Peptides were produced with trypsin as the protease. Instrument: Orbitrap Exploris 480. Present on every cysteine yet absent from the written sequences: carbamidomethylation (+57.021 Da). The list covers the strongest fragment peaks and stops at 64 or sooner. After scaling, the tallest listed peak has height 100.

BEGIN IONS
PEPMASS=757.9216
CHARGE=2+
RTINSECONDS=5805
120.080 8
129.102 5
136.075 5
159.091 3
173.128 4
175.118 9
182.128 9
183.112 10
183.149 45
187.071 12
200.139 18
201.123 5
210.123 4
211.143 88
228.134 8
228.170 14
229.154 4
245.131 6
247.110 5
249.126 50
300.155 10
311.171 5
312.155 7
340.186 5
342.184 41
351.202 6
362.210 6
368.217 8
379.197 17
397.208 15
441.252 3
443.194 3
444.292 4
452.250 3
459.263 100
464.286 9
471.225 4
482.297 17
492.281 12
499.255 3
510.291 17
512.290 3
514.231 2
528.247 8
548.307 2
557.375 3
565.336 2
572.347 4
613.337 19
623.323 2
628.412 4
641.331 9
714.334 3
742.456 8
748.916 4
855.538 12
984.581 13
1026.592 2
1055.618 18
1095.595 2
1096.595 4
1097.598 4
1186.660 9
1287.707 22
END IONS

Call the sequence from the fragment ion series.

The precursor's neutral mass is 1513.829 Da, given m/z 757.9216 and charge 2+.

y series (read from the C-terminus; start 19.018, water plus a proton):
y1 175.118: +156.100 = R
y ion 444.292: +269.174 = a gap (could be L/I + R, in either order)
y ion 557.375: +113.083 = L/I
y ion 628.412: +71.037 = A
y ion 742.456: +114.044 = N
y ion 855.538: +113.082 = L/I
y ion 984.581: +129.043 = E
y ion 1055.618: +71.037 = A
y ion 1186.660: +131.042 = M
y ion 1287.707: +101.047 = T
Whole peptide (MH+) minus the last y ion: 227.13 = a gap (could be A + R, or L/I + N, or Q + V, in either order)

Putting the steps together: [gap 227.13]TMAELNAL[gap 269.174]R. This is not a full sequence. Leu and Ile weigh the same, so both are written L.

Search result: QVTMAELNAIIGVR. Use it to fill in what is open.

QV accounts for the 227.13 gap (calc. 227.127).
IGV accounts for the 269.174 gap (calc. 269.174).
Peptide mass: 1513.829 Da (calculated).

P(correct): 99%
Fragment assignments:
- 175.118: y1
- 444.292: y4
- 557.375: y5
- 628.412: y6
- 742.456: y7
- 855.538: y8
- 984.581: y9
- 1055.618: y10
- 1186.660: y11
- 1287.707: y12
- 228.134: b2
- 210.123: b2-H2O
- 311.171: b3-H2O
- 312.155: b3-NH3
- 443.194: b4-NH3
- 514.231: b5-NH3
- 200.139: a2
- 748.916: precursor-H2O++